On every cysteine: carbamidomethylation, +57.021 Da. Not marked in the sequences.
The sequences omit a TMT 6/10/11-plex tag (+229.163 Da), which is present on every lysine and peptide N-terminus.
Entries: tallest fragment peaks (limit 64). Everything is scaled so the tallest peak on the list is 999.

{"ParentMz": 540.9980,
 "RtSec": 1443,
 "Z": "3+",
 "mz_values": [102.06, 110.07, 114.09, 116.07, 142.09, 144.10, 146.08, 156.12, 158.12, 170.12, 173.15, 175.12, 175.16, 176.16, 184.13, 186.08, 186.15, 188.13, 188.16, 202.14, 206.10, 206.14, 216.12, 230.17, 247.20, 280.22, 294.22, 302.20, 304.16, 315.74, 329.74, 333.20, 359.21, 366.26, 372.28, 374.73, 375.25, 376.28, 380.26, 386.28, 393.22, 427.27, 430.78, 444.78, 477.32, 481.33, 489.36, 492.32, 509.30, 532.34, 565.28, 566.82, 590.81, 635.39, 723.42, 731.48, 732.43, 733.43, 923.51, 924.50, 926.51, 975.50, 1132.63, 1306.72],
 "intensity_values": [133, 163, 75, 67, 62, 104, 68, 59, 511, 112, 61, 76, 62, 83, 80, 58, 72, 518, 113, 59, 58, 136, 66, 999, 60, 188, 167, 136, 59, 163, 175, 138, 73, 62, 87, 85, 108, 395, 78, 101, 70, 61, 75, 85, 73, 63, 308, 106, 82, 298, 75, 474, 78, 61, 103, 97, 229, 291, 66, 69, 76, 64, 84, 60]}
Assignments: 376.28 is y1 +K | 489.36 is y2 +I | 733.43 is y4 +ED | 294.22 is b1 2+ +K | 329.74 is b2 2+ +A | 380.26 is b3 2+ +T | 444.78 is b4 2+ +E | 509.30 is b5 2+ +E | 1132.63 is b6 +D | 566.82 is b6 2+ | 102.06 is E immonium | 230.17 is tag ion
Best candidate: KATEEDIK [0.99]
Chemical formula: C63[13C]12H128N13[15N]3O22 | Precursor mass error: +1.2 ppm | Cleavages seen: 7 of 7 | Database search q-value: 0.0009 | Source protein: Sterile alpha motif domain-containing protein 9-like (Samd9l, Q69Z37) | Species: Mus musculus | Order taken from the database: none

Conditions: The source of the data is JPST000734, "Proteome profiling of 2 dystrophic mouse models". Taxonomy: Mus musculus. Digestion protease: trypsin. Instrument used: Q Exactive. Fragmentation used: HCD.